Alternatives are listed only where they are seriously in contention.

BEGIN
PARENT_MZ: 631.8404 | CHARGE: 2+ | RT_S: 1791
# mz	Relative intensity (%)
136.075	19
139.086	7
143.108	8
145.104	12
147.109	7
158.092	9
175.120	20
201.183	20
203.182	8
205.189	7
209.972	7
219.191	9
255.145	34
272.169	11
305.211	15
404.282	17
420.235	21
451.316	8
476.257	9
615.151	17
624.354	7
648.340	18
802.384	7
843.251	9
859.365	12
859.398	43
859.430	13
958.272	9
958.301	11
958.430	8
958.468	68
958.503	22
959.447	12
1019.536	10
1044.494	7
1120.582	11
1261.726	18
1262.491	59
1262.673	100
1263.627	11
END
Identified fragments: 136.075 Y immonium; 158.092 y1-NH3; 175.120 y1; 255.145 y2-NH3; 272.169 y2; 305.211 whole tag; 404.282 b1; 476.257 y4; 624.354 b3; 802.384 y6; 859.398 y7; 1262.673 prec
Best match: [iTRAQ8plex]-VGYYGFPR
Confidence: 99%
Molecular formula: C54[13C]7H87N14[15N]O14
Error: -7.9 ppm
Matched intensity: 40%
Cleavages seen: 6 of 7
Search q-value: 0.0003
From protein: Laminin subunit alpha 3 (LAMA3, A0ABI7WDR3)
Species: Felis catus
Precursor neutral mass: 1261.666 Da
Stretches of unproven order: G5-F6

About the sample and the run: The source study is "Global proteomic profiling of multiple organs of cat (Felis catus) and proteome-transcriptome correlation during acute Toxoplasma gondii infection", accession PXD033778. Species of origin: Felis catus. Sample details: time: 7 days post-infection. Digested with trypsin. MS/MS acquired on TripleTOF 5600.